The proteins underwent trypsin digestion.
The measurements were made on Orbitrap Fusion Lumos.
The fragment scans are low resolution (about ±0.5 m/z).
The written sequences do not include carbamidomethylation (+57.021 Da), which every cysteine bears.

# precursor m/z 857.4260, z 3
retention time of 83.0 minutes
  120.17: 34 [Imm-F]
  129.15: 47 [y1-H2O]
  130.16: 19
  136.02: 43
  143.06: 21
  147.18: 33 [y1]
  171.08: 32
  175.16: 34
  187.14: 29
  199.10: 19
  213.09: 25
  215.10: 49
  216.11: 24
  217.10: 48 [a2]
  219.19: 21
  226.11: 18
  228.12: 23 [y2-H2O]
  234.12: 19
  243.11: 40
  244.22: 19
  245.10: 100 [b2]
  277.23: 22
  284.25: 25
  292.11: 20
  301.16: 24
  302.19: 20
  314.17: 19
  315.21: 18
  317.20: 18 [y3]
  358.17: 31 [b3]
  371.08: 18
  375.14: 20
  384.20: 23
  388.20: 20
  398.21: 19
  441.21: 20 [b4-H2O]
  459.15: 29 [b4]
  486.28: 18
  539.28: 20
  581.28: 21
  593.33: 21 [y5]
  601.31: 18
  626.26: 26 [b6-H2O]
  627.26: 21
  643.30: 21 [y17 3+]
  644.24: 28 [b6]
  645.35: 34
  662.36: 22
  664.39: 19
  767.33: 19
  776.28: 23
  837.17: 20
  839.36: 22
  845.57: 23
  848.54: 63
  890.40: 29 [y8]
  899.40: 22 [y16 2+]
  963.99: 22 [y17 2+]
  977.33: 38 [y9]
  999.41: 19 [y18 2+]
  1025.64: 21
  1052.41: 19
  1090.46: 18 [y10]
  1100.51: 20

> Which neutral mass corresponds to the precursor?
From (m/z − 1.00728) × 3 we get 2569.256 Da.

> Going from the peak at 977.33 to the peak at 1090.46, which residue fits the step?
The separation is 113.13, consistent with leucine or isoleucine (L/I) at residue mass 113.08.

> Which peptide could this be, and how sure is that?
#1 DELTNAETEQLVHISPAEFEAVK | confident, 99%